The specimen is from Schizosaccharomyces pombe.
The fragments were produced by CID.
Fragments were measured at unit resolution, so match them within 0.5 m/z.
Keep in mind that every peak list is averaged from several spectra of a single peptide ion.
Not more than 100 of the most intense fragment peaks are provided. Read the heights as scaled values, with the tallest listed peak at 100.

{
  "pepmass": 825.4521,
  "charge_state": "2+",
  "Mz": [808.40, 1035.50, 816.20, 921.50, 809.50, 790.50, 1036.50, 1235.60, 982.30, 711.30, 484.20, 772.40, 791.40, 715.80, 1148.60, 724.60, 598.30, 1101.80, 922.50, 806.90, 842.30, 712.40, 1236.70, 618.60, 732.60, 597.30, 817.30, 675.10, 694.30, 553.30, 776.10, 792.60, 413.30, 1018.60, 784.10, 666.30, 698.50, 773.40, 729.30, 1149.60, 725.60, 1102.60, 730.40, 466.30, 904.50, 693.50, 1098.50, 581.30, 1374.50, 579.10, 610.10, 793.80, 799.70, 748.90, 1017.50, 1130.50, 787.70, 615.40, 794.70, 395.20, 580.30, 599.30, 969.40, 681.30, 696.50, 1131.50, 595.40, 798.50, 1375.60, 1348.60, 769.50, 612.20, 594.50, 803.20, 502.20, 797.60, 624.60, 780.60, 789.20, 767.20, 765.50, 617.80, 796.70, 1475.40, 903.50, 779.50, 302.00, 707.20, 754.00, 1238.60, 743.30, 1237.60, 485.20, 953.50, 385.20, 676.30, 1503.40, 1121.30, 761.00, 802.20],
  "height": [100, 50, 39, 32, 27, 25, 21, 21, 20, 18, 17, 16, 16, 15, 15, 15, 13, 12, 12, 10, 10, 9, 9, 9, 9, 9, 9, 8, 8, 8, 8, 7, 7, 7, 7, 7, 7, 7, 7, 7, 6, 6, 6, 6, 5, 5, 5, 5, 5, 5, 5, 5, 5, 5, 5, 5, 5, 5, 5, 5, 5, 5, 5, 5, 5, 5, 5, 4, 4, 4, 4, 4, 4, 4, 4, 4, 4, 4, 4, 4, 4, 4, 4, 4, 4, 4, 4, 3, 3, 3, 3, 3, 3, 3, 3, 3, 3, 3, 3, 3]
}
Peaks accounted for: y3 +HTR = 413.30 | y5 +NA = 598.30 | y6 +L = 711.30 | y7 +P = 808.40 | y8 +L = 921.50 | y9 +N = 1035.50 | y10 +L = 1148.60 | y11 +S = 1235.60 | y11++ = 618.60 | y12++ +L = 675.10 | y13++ +V = 724.60 | b3 +SDV = 302.00 | b5 +LS = 502.20 | b6 +L = 615.40 | b7 +N = 729.30 | b8 +L = 842.30 | y3-H2O = 395.20 | y5-NH3 = 581.30 | y6-NH3 = 694.30 | y8-H2O = 903.50 | y8-NH3 = 904.50 | y9-H2O = 1017.50 | y10-H2O = 1130.50 | b6-H2O = 597.30 | y4 or b5-H2O = 484.20 | precursor-H2O++ = 816.20 | y5 M+1 = 599.30 | y6 M+1 = 712.40 | y7 M+1 = 809.50 | y8 M+1 = 922.50 | y9 M+1 = 1036.50 | y11 M+1 = 1236.70
Potential peptides: {"SDVLSLNLPLNAHTR": "near certain, 99%"}
Modifications: none; Elemental formula: C71H120N22O23; Calculated mass: 1648.8897 Da; Matched intensity: 55%; Protein's organism: Schizosaccharomyces pombe; Residues the ladder does not order: S1-D2, N11-A12, H13-R15